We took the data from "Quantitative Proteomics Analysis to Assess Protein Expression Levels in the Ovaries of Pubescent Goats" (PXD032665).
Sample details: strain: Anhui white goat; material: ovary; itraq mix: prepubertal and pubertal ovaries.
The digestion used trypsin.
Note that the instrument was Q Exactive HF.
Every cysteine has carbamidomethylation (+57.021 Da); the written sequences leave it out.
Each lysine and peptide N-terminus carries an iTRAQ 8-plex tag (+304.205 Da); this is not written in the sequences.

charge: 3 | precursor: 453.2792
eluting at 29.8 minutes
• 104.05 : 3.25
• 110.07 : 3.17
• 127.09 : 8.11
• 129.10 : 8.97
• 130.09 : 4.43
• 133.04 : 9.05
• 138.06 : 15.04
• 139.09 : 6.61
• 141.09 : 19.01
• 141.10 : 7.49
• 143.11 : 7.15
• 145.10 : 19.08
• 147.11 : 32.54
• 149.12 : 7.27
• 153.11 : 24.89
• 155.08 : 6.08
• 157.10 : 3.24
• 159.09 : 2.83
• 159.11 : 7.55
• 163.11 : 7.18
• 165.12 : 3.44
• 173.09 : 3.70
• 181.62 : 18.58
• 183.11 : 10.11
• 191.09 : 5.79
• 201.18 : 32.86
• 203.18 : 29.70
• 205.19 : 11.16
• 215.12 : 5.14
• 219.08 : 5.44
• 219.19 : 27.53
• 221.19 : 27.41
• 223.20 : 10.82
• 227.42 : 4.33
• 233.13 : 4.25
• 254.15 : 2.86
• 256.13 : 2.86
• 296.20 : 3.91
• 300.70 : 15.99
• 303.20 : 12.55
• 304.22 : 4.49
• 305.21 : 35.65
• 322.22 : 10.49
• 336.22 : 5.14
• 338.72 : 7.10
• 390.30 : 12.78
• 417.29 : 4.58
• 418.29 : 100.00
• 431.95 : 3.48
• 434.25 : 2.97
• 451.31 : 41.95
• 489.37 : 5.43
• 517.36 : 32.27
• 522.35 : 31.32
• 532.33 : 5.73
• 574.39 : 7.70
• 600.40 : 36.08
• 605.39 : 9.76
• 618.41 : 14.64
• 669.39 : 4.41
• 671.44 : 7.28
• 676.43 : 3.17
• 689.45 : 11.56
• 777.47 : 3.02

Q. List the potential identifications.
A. {"IVTAM[Oxidation]AK": "99%"}

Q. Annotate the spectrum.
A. 104.05 = imm M | 305.21 = intact tag | 390.30 = a(1) | 418.29 = b(1) | 431.95 = precursor-CH4SO^3 | 451.31 = y(1) | 489.37 = a(2) | 517.36 = b(2) | 522.35 = y(2) | 600.40 = b(3)-H2O | 605.39 = y(3)-CH4SO | 618.41 = b(3) | 669.39 = y(3) | 671.44 = b(4)-H2O | 676.43 = y(4)-CH4SO | 689.45 = b(4) | 777.47 = y(5)-CH4SO